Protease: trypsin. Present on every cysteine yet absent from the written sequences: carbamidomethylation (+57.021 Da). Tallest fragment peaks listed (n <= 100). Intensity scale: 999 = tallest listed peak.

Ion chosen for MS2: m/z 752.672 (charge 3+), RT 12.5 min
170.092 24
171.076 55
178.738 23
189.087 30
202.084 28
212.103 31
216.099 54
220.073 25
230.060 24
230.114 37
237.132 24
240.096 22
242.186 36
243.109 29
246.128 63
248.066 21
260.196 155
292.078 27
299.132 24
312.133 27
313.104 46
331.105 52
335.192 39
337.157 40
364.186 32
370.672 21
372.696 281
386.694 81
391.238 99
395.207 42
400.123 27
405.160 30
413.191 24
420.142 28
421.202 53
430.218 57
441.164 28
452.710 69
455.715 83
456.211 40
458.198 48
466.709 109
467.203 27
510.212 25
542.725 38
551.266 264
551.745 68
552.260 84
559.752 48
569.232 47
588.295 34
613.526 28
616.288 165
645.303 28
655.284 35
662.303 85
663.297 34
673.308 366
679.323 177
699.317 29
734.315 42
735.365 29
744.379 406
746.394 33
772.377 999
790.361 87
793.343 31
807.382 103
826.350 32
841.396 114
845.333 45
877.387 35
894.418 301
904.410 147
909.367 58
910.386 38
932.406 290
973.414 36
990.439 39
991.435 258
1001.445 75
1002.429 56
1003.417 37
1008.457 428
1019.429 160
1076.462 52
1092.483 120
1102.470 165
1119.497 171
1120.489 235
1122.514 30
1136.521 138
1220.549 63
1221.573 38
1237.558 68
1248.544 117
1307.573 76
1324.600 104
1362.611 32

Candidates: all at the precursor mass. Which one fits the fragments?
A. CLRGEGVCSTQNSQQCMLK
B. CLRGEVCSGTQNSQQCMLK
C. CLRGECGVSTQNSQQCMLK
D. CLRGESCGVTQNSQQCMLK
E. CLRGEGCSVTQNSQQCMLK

CLRGEGVCSTQNSQQCMLK, listed as A. Matched b and y ion counts: 21 for A, 15 for B, 18 for C, 15 for D and 17 for E.

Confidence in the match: almost certain
What each peak is: 171.076 is ST-H2O internal, 189.087 is ST internal, 202.084 is NS internal, 212.103 is TQ-H2O internal, 216.099 is SQ internal, 230.114 is TQ internal, 242.186 is y(2)-H2O, 243.109 is QN internal, 246.128 is a(2), 260.196 is y(2), 292.078 is CM internal, 337.157 is b(6)++, 386.694 is b(7)++, 391.238 is y(3), 405.160 is CML internal, 413.191 is b(3)-NH3, 430.218 is b(3), 458.198 is b(8)-NH3++, 466.709 is b(8)++, 551.266 is y(4), 551.745 is b(10)-H2O++, 559.752 is y(9)-H2O++, 588.295 is a(5), 616.288 is b(5), 662.303 is y(5)-NH3, 673.308 is b(6), 679.323 is y(5), 734.315 is y(12)-NH3++, 744.379 is a(7), 772.377 is b(7), 790.361 is y(6)-NH3, 807.382 is y(6), 877.387 is y(7)-NH3, 894.418 is y(7), 904.410 is a(8), 932.406 is b(8), 990.439 is y(8)-H2O, 991.435 is y(8)-NH3, 1001.445 is b(9)-H2O, 1002.429 is b(9)-NH3, 1008.457 is y(8), 1019.429 is b(9), 1102.470 is b(10)-H2O, 1119.497 is y(9)-NH3, 1120.489 is b(10), 1136.521 is y(9), 1220.549 is y(10)-NH3, 1237.558 is y(10), 1248.544 is b(11), 1307.573 is y(11)-NH3, 1324.600 is y(11)